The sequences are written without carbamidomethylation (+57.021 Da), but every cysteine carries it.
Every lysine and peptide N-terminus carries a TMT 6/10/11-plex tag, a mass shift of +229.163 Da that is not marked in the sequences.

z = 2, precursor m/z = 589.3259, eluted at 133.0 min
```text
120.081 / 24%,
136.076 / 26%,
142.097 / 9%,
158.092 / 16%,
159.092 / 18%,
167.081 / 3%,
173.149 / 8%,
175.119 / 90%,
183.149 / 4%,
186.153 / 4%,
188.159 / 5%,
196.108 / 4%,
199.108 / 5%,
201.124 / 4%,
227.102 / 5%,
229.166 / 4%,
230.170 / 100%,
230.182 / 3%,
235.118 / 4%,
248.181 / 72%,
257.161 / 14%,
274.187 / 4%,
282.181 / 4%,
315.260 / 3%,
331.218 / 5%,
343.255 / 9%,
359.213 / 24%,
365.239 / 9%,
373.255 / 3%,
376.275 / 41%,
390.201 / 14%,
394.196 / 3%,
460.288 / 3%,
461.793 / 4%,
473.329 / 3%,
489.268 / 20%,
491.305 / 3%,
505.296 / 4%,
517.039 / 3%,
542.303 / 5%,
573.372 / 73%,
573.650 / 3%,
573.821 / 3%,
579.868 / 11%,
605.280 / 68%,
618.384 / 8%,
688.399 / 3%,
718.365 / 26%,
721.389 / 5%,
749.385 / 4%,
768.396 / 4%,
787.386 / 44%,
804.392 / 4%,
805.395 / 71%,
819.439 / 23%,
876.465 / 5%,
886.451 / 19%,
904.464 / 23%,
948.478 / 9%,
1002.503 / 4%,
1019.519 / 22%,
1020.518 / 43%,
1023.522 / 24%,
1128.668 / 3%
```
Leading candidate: EMDLSVVR
Confidence: 99%
Modified residues: only the fixed ones
Mass error: -0.3 ppm
Explained intensity: 57%
Neutral mass: 1176.637 Da
Explained peaks:
- 230.170: tag ion
- 175.119: y1
- 573.372: y5
- 805.395: b5
- 605.280: b3
- 787.386: b5-H2O
- 718.365: b4
- 359.213: b1
- 819.439: y7
- 904.464: b6
- 886.451: b6-H2O
- 158.092: y1-NH3
- 257.161: y2-NH3
- 331.218: a1
- 876.465: a6
- 274.187: y2
- 201.124: int. LS
- 460.288: y4
- 688.399: y6
- 373.255: y3

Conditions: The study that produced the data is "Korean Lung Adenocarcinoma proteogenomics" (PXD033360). Sample from Homo sapiens. Sample details: material: lung tissue; clinical group: never-smoker lung adenocarcinoma without EGFR or ALK alteration; extract: tryptic peptides, high-pH reversed-phase fraction, global proteome; fraction: 7. Proteolytic enzyme: trypsin. Fragmentation: HCD; instrument: Q Exactive.